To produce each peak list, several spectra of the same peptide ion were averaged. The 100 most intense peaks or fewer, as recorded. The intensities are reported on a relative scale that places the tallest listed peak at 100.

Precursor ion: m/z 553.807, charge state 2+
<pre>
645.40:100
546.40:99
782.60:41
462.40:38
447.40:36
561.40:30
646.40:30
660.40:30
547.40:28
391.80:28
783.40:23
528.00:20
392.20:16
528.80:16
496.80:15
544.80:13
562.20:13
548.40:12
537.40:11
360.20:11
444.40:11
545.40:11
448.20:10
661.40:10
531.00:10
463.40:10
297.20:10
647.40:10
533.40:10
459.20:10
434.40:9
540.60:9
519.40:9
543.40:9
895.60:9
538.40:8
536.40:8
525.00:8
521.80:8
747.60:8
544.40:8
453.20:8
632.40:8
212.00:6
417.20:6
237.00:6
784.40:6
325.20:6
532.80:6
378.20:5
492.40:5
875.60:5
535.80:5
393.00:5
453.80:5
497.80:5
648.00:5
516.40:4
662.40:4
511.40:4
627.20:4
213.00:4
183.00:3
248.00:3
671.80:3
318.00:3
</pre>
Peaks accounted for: y3 (360.20); y4 (447.40); y5 (546.40); y6 (645.40); y7 (782.60); y7++ (391.80); y8 (895.60); y9++ (496.80); b3 (212.00); b4 (325.20); b5 (462.40); b6 (561.40); b7 (660.40); b8 (747.60); b9 (875.60); b5-H2O (444.40); b6-H2O (543.40); a4 (297.20); precursor-H2O++ (544.80); y4 13C (448.20); b5 13C (463.40); y5 13C (547.40); y6 13C (646.40); b7 13C (661.40); y7 13C (783.40)
Interpretation: GGPLHVVSQGR, almost certain
Mods: none | Elemental formula: C47H79N17O14 | Theoretical neutral mass: 1105.5992 Da

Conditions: Sample origin: Danio rerio. Precursor fragmentation: CID. Fragment tolerance: 0.5 m/z.